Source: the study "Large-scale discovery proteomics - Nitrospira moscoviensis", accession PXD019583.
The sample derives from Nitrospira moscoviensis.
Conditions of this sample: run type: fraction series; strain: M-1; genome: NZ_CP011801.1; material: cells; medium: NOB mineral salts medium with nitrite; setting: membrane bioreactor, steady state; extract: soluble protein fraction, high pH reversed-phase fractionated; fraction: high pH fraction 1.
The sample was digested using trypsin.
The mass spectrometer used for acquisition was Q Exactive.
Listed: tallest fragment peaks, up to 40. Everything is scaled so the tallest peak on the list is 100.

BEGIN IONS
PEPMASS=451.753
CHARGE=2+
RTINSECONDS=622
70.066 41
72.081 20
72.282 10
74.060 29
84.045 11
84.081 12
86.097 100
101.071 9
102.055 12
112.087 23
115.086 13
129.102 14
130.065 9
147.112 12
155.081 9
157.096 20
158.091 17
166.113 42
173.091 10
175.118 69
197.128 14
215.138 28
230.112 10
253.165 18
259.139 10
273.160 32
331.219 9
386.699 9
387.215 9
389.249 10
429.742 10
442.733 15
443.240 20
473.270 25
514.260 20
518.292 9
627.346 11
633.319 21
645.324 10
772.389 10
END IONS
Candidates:
  IRDEITR, probability 99%
Chemical formula: C37H67N13O13; Calculated mass: 901.4981 Da; Cleavages seen: 5 of 6; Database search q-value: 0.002; Stretches of unproven order: I1-R2
Assignments: 74.060 [immonium T]; 84.045 [immonium E-H2O]; 86.097 [immonium L/I]; 102.055 [immonium E]; 112.087 [immonium R-NH3]; 158.091 [y1-NH3]; 175.118 [y1]; 197.128 [internal IT-H2O]; 215.138 [internal IT]; 253.165 [b2-NH3]; 259.139 [y2-NH3]; 386.699 [y6-NH3²⁺]; 389.249 [y3]; 443.240 [precursor-NH3²⁺]; 514.260 [b4]; 518.292 [y4]; 627.346 [b5]; 633.319 [y5]; 772.389 [y6-NH3]